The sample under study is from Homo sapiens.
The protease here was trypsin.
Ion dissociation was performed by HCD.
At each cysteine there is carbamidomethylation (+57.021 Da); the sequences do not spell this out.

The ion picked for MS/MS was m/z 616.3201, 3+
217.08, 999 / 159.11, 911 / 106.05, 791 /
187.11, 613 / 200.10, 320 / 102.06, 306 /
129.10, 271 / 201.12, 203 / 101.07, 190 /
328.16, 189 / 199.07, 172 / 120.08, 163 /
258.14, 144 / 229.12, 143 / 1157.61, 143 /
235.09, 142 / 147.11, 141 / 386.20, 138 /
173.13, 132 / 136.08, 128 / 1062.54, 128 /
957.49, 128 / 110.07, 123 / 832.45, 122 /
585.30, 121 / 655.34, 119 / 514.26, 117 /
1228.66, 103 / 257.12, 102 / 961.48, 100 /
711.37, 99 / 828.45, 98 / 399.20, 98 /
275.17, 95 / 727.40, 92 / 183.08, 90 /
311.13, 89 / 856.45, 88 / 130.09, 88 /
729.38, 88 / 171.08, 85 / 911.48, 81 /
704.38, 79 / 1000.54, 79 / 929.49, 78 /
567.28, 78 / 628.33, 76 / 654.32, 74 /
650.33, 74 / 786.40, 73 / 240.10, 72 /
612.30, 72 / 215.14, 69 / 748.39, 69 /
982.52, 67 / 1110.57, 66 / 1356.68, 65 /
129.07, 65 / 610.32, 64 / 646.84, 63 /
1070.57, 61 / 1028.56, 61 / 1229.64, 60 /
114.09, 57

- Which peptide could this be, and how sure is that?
  SVAQQASLTEQRLTVES (prob. 99%)

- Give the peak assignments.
  106.05: y1; 235.09: y2; 704.38: y6; 832.45: y7; 961.48: y8; 1062.54: y9; 187.11: b2; 258.14: b3; 386.20: b4; 514.26: b5; 585.30: b6; 650.33: b12 2+; 217.08: y2-H2O; 1157.61: y10-H2O; 786.40: y14-H2O 2+; 567.28: b6-H2O; 654.32: b7-H2O; 748.39: b14-H2O 2+; 159.11: a2; 610.32: prec-H2O 3+; 173.13: SL-CO internal; 200.10: AQ internal; 201.12: SL internal; 215.14: LT internal; 229.12: VE internal; 257.12: QQ internal; 328.16: AQQ internal; 399.20: AQQA internal; 101.07: imm. Q; 102.06: imm. E

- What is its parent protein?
  Rap1 GTPase-GDP dissociation stimulator 1 (RAP1GDS1, P52306), residues 591 to 607.